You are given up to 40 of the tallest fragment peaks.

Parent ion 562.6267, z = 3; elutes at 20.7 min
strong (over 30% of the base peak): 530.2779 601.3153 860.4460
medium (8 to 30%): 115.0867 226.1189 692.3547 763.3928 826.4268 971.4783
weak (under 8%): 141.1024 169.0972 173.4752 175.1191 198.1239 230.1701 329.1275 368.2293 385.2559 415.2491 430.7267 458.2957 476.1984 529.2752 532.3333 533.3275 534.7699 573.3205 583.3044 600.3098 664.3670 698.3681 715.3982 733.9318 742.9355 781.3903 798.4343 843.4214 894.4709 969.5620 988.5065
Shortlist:
  [+229.1629]-AGGDAPQPAC[+57.0215]FPLR (very high, 99%)
Mods: a TMT 6/10/11-plex tag on the N-terminus and carbamidomethylation on C10 | Elemental formula: C71[13C]4H117N20[15N]O21S | Share of listed intensity explained: 90% | Protein's organism: Chlamydomonas reinhardtii | Neutral mass: 1684.858 Da | Stretches of unproven order: A1-G3, C10-F11, P12-L13
Explained peaks: 141.1024 (int. AP-28), 169.0972 (int. AP), 175.1191 (y1), 198.1239 (int. PQ-28), 226.1189 (int. PQ), 230.1701 (cleaved tag), 329.1275 (int. PAC[+57.0215]), 368.2293 (y3-17), 385.2559 (y3), 415.2491 (b3), 430.7267 (y7^2), 476.1984 (int. PAC[+57.0215]F), 530.2779 (b4), 534.7699 (y9-17^2), 573.3205 (a5), 583.3044 (b5-18), 601.3153 (b5), 692.3547 (y5), 698.3681 (b6), 763.3928 (y6), 798.4343 (a7), 826.4268 (b7), 843.4214 (y7-17), 860.4460 (y7), 971.4783 (y8-17), 988.5065 (y8)

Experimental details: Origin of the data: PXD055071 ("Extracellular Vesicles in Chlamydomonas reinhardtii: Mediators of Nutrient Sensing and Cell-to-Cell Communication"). The biological source of the sample is Chlamydomonas reinhardtii. Sample details: material: extracellular vesicles from culture medium. The protease used was trypsin. The spectra come from Orbitrap Fusion, and fragmentation was by HCD.